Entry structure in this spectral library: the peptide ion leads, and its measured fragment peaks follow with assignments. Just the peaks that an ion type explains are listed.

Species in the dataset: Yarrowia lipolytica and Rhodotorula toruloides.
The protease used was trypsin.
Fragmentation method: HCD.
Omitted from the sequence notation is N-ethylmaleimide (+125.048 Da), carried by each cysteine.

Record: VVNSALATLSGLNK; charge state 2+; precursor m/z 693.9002
{129.101, 17} (y1-H2O)
{147.112, 16} (y1)
{171.148, 54} (a2)
{199.143, 33} (b2)
{261.154, 9} (y2)
{313.187, 14} (b3)
{431.263, 19} (y4)
{518.291, 23} (y5)
{631.377, 18} (y6)
{732.424, 43} (y7)
{803.462, 78} (y8)
{916.543, 100} (y9)
{987.580, 37} (y10)
{1074.615, 31} (y11)
{1171.637, 21} (y12-NH3)
{1188.657, 81} (y12)
Probability correct: 0.99

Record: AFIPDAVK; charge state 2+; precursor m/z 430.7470
{120.080, 32} (immonium F)
{129.101, 4} (y1-H2O)
{130.086, 2} (y1-NH3)
{147.112, 7} (y1)
{191.117, 69} (a2)
{213.085, 5} (int(PD))
{219.112, 44} (b2)
{233.164, 5} (int(FI-CO))
{246.179, 4} (y2)
{261.159, 2} (int(FI))
{265.152, 4} (y5^2)
{284.123, 24} (int(PDA))
{317.218, 11} (y3)
{321.693, 4} (y6^2)
{332.195, 2} (b3)
{383.192, 13} (int(PDAV))
{397.207, 3} (int(IPDA))
{511.289, 3} (y5-H2O)
{529.297, 100} (y5)
{624.370, 2} (y6-H2O)
{642.382, 43} (y6)
{789.449, 5} (y7)
Probability correct: 0.99